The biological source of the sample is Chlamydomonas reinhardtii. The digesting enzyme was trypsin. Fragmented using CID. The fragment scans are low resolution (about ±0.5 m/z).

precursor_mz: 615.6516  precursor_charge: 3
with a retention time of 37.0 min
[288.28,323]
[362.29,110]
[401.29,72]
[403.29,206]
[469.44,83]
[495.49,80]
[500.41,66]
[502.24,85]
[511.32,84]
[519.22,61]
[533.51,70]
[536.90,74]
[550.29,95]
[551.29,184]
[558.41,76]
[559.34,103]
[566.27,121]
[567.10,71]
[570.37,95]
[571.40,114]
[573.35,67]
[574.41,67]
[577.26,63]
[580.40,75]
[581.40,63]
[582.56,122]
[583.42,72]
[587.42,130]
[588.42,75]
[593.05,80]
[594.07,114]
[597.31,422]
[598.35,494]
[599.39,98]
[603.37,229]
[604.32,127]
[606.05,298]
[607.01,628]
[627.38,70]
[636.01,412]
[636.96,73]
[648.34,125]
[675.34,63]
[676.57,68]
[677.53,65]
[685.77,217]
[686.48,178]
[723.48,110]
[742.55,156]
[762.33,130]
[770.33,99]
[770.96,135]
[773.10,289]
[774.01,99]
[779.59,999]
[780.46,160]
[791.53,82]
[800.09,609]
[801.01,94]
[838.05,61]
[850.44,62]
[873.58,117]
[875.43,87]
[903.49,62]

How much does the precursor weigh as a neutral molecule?
1843.933 Da, from (m/z − 1.00728) × 3.

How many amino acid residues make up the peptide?
16 residues.

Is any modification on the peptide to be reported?
The answer is no.

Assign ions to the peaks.
y2+ +LR at 288.28, y3+ +D at 403.29, y5+ +LA at 587.42, y9++ at 550.29, y13++ at 742.55, y13+++ at 495.49, y14++ +D at 800.09, y15++ +F at 873.58, b3+ +VFD at 362.29, b5+ +IV at 574.41, b14++ at 779.59, y5-NH3+ at 570.37

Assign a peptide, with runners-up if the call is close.
VFDIVGDHHTHLADLR
Assignment confidence: 99%

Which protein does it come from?
Uncharacterized protein (CHLRE_17g715750v5, A8JD99), residues 37 to 52.

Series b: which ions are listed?
b3, b5 and b14.